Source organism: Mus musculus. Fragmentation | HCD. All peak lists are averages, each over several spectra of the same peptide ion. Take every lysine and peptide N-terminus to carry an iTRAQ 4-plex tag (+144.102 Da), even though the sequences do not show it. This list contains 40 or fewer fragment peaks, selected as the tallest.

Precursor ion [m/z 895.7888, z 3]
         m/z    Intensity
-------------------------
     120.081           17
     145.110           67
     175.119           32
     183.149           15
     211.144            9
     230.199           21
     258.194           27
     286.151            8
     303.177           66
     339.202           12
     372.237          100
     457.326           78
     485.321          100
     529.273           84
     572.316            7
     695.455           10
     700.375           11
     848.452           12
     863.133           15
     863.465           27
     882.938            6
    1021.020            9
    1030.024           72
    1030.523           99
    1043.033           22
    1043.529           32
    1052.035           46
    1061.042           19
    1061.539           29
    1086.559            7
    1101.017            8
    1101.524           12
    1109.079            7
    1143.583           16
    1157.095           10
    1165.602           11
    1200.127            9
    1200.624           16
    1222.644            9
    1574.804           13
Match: INLPIQTFSALNFRETS(ph)PEQR, probability 0.75 / INLPIQT(ph)FSALNFRETSPEQR, probability 0.05 / INLPIQTFS(ph)ALNFRETSPEQR, probability 0.05
Too few site-determining ions to place the modification firmly.
Protein match: Desmin (Des, P31001)
Protein's organism: Mus musculus
Labelled peaks (first sequence):
120.081: immonium F
145.110: whole tag
175.119: y1
183.149: int LP-CO
211.144: int LP
230.199: a1
258.194: b1
286.151: y2-NH3
303.177: y2
339.202: int PIQ
372.237: b2
457.326: a3
485.321: b3
529.273: y4
695.455: b5
863.133: precursor-H3PO4^3
863.465: precursor-H3PO4^3 iso1
882.938: y15-H3PO4^2
1052.035: y18-H3PO4^2
1101.017: y18^2
1101.524: y18^2 iso1
1165.602: y20-H3PO4^2